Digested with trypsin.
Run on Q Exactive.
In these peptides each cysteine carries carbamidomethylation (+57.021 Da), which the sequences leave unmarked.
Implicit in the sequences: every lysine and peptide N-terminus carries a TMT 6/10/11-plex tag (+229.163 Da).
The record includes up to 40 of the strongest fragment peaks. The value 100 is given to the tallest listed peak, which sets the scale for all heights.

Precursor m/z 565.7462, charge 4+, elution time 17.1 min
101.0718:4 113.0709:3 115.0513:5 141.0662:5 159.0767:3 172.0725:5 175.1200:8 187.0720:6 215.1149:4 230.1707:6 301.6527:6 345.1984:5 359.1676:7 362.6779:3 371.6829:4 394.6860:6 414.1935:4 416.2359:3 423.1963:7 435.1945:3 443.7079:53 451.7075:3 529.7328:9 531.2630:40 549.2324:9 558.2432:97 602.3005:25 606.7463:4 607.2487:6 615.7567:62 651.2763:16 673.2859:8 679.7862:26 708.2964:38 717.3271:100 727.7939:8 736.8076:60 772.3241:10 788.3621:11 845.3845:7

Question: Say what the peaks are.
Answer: 175.1200 -> y1 +R, 673.2859 -> y6, 443.7079 -> y8^2 +GR, 529.7328 -> y10^2 +GD, 558.2432 -> y11^2 +G, 615.7567 -> y12^2 +D, 651.2763 -> y13^2 +A, 679.7862 -> y14^2 +G, 708.2964 -> y15^2 +G, 736.8076 -> y16^2 +G, 772.3241 -> y17^2 +A, 345.1984 -> b1 +D, 416.2359 -> b2 +A, 531.2630 -> b3 +D, 602.3005 -> b4 +A, 717.3271 -> b5 +D, 788.3621 -> b6 +A, 845.3845 -> b7 +G, 435.1945 -> y8-17^2, 549.2324 -> y11-18^2, 606.7463 -> y12-18^2, 607.2487 -> y12-17^2, 115.0513 -> GG internal, 159.0767 -> AD-28 internal, 172.0725 -> GGG internal, 187.0720 -> AD internal, 230.1707 -> whole tag

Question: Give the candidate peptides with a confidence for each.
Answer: DADADAGGGADGGDGRGGHSCR
Reliability: 0.99

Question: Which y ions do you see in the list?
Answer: y1, y6, y8, y10, y11, y12, y13, y14, y15, y16 and y17.

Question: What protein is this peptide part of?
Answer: EKC/KEOPS complex subunit LAGE3 (LAGE3, Q14657), residues 3 to 24.

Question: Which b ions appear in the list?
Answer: b1, b2, b3, b4, b5, b6 and b7.